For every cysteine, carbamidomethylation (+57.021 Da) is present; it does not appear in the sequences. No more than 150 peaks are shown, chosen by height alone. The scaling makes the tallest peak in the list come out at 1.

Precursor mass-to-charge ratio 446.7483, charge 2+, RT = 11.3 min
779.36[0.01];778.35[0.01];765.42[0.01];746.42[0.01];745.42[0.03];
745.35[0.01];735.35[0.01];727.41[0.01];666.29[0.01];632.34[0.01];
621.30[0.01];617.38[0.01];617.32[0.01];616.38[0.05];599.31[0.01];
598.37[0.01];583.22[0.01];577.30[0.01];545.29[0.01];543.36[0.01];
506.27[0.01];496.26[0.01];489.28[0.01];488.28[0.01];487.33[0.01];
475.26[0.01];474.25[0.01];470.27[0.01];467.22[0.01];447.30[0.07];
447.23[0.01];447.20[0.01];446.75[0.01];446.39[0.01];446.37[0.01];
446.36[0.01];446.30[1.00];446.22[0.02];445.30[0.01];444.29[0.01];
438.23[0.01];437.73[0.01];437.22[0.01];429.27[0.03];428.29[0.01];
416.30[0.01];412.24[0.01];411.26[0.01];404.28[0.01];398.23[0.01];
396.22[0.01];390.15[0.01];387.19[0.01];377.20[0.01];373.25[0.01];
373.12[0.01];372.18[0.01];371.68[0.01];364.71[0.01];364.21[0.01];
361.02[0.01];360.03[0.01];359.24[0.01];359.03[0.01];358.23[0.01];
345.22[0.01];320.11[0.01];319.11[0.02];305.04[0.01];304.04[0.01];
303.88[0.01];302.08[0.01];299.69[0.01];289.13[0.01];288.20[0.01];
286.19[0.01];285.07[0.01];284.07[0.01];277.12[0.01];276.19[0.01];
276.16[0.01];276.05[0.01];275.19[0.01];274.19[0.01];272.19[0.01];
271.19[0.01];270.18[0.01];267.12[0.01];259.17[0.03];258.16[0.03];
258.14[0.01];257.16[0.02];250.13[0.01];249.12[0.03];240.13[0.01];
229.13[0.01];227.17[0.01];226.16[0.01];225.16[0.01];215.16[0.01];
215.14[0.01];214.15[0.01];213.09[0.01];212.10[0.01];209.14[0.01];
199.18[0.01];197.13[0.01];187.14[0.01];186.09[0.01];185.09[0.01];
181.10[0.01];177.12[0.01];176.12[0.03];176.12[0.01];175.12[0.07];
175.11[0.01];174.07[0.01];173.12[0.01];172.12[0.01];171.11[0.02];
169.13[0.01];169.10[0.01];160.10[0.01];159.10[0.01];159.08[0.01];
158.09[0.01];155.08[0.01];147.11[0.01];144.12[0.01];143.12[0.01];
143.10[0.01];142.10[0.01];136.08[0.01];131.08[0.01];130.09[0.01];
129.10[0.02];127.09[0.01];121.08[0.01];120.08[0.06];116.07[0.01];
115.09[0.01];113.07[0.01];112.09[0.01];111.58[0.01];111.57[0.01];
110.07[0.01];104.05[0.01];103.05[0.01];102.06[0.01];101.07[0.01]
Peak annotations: 147.11 = y1; 416.30 = y3; 487.33 = y4; 616.38 = y5; 745.42 = y6; 277.12 = b2; 129.10 = y1-H2O; 130.09 = y1-NH3; 286.19 = y2-NH3; 598.37 = y5-H2O; 299.69 = y5-H2O²⁺; 727.41 = y6-H2O; 364.21 = y6-H2O²⁺; 249.12 = a2; 446.75 = precursor²⁺; 470.27 = internal EALR; 102.06 = Imm-E; 112.09 = Imm-R-NH3; 120.08 = Imm-F; 121.08 = Imm-F+i; 250.13 = a2+i; 364.71 = y6-H2O²⁺+i; 617.38 = y5+i; 746.42 = y6+i
Sequences that fit:
- FEEALRK	0.99
Calculated mass: 891.4814 Da
Share of listed intensity explained: 15%
Backbone bonds with an ion: 5 of 6
Protein match: Microtubule-associated tumor suppressor candidate 2 (MTUS2, Q5JR59)
Location: 1213-1219
Species: Homo sapiens
Measured neutral mass: 891.482 Da
Order taken from the database: L5-R6

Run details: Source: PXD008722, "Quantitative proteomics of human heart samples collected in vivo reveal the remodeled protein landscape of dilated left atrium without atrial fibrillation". The sample was obtained from Homo sapiens. Sample details: material: right atrium biopsy; clinical group: mitral valve regurgitation; fraction: 10. The digest was prepared with trypsin. The fragmentation method was HCD, and the measurements were made on Q Exactive.